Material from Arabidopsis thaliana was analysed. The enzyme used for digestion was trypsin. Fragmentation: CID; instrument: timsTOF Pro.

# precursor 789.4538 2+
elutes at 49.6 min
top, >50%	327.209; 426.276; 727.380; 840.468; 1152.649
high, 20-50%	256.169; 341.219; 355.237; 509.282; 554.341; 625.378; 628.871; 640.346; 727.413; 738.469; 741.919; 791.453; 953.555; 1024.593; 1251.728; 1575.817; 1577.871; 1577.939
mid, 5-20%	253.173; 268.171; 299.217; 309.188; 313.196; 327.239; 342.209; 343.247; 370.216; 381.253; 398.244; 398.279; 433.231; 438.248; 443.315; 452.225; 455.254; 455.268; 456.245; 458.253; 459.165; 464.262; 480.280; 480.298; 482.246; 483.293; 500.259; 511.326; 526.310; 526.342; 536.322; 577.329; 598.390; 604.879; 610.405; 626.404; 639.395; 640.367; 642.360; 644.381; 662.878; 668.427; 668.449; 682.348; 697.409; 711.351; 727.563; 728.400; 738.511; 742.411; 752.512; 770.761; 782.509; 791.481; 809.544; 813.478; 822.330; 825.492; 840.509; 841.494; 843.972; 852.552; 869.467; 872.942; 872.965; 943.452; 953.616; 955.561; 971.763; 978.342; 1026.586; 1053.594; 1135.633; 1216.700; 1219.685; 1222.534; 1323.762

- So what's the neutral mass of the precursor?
  That works out to 1576.893 Da: (m/z − 1.00728) × 2.

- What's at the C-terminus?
  Residue: lysine (K).

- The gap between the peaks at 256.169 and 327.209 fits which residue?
  Between the peaks lies a gap of 71.040, matching alanine (A), for which the residue mass is 71.037.

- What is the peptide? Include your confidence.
  ALAAVQALLSNQGPPK (secure, 99%)

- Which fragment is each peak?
  y3 at 341.219 | y4 at 398.244 | y5 at 526.310 | y6 at 640.346 | y7 at 727.380 | y8 at 840.468 | y9 at 953.555 | y10 at 1024.593 | y11 at 1152.649 | y12 at 1251.728 | y14²⁺ at 697.409 | b3 at 256.169 | b4 at 327.209 | b5 at 426.276 | b6 at 554.341 | b7 at 625.378 | b8 at 738.469 | y5-NH3 at 509.282 | y11-NH3 at 1135.633 | b6-H2O at 536.322 | b13-H2O at 1219.685 | a5 at 398.279 | a6 at 526.342 | internal LAAV at 355.237 | internal AAVQ at 370.216

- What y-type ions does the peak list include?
  y3, y4, y5, y6, y7, y8, y9, y10, y11, y12 and y14.